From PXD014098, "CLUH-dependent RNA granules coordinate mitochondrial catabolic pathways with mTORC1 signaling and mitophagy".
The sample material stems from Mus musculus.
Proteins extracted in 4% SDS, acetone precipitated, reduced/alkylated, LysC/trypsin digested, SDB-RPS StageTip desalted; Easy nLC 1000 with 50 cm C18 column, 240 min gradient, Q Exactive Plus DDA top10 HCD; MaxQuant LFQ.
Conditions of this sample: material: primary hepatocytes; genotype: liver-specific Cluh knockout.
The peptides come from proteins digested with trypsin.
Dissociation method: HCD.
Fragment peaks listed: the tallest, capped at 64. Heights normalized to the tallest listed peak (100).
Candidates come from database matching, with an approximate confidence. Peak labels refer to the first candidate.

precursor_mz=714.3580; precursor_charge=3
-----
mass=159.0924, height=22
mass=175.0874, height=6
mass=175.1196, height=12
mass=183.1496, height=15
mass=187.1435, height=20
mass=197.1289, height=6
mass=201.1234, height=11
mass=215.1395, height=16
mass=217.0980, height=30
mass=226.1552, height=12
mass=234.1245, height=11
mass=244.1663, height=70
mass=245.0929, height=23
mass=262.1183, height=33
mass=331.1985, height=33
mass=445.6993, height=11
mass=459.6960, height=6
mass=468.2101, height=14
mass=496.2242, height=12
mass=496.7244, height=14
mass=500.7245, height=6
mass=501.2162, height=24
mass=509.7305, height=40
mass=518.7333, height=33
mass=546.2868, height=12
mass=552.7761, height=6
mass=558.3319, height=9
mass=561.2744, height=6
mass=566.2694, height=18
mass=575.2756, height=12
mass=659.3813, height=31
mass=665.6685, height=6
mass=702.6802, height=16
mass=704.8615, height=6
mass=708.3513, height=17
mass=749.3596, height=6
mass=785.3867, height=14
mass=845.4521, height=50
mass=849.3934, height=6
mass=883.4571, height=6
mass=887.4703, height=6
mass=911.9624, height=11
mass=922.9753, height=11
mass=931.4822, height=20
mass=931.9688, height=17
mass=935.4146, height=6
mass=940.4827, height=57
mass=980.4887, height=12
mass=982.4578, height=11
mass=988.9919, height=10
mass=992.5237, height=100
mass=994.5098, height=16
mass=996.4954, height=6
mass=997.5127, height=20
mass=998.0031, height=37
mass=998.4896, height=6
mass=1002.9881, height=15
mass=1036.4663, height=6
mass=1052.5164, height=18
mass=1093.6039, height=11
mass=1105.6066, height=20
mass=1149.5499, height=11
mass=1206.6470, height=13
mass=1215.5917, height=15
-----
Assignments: y(8) 992.5237, y(2) 244.1663, y(17)^2 940.4827, y(7) 845.4521, b(10)-H2O^2 509.7305, y(3) 331.1985, b(2) 262.1183, b(10)^2 518.7333, y(6) 659.3813, b(2)-NH3 245.0929, imm W 159.0924, y(17)-H2O^2 931.4822, y(18)^2 997.5127, internal TI-CO 187.1435, y(9) 1105.6066, b(11)-H2O^2 566.2694, p-H2O^3 708.3513, y(17)-NH3^2 931.9688, internal TI 215.1395, b(9)^2 468.2101, y(10) 1206.6470, b(11)^2 575.2756, y(2)-H2O 226.1552, internal LS 201.1234, y(16)^2 911.9624, a(2) 234.1245, b(11) 1149.5499, b(18)-H2O^2 988.9919, y(5) 558.3319, b(10) 1036.4663, internal TI-H2O 197.1289, b(9)-NH3^2 459.6960, y(15)^2 883.4571, b(9) 935.4146, b(15)^2 849.3934
Top hit: FNGGGHIN[Deamidated]HTIFWTNLSPK
Estimated probability: 85%
Other contenders: none found
PTMs: deamidation on N8 | Formula: C99H141N27O27 | Mass error: +1.5 ppm | Explained intensity: 68% | Bonds covered: 13 of 18 | Organism: Mus musculus | Order not fixed by the main ion series: G5-H9, P18-K19